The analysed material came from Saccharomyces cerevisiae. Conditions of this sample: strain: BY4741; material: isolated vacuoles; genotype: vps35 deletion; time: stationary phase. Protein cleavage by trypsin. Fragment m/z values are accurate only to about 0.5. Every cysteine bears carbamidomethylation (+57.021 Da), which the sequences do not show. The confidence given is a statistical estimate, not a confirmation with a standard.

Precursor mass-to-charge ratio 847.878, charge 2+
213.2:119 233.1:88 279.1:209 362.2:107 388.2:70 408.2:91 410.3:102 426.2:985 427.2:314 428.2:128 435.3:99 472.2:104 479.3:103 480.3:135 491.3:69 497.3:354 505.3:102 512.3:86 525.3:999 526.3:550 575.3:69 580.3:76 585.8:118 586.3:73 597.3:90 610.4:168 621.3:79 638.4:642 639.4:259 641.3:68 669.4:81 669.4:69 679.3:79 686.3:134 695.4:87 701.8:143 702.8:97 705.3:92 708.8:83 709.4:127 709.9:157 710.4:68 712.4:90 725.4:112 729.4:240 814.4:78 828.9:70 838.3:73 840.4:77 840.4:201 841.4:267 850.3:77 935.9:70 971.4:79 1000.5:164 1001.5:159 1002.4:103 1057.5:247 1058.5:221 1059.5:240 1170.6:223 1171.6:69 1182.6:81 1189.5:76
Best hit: YDFVIGCDGAYSATR, confident
Calculated mass: 1693.7406 Da; Explained intensity: 51%; Cleavages seen: 8 of 14; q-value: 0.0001; Protein: Kynurenine 3-monooxygenase (BNA4, P38169); Residues: 161-175; Organism: Saccharomyces cerevisiae; Order not fixed by the main ion series: Y1-D2, G9-A10, Y11-R15
What each peak is:
213.2 119 unknown
233.1 88 unknown
279.1 209 b2
362.2 107 unknown
388.2 70 unknown
408.2 91 b3-H2O
410.3 102 unknown
426.2 985 b3
427.2 314 b3 isotope
428.2 128 unknown
435.3 99 unknown
472.2 104 unknown
479.3 103 unknown
480.3 135 unknown
491.3 69 unknown
497.3 354 a4
505.3 102 unknown
512.3 86 unknown
525.3 999 b4
526.3 550 unknown
575.3 69 unknown
580.3 76 y5-NH3
585.8 118 y11^2+
586.3 73 unknown
597.3 90 y5
610.4 168 a5
621.3 79 b5-NH3
638.4 642 b5
639.4 259 b5 isotope
641.3 68 unknown
669.4 81 unknown
669.4 69 unknown
679.3 79 unknown
686.3 134 unknown
695.4 87 b6
701.8 143 unknown
702.8 97 unknown
705.3 92 unknown
708.8 83 unknown
709.4 127 unknown
709.9 157 unknown
710.4 68 unknown
712.4 90 unknown
725.4 112 y7
729.4 240 unknown
814.4 78 unknown
828.9 70 unknown
838.3 73 unknown
840.4 77 unknown
840.4 201 y8
841.4 267 unknown
850.3 77 unknown
935.9 70 unknown
971.4 79 unknown
1000.5 164 y9
1001.5 159 unknown
1002.4 103 unknown
1057.5 247 y10
1058.5 221 unknown
1059.5 240 unknown
1170.6 223 y11
1171.6 69 y11 isotope
1182.6 81 unknown
1189.5 76 unknown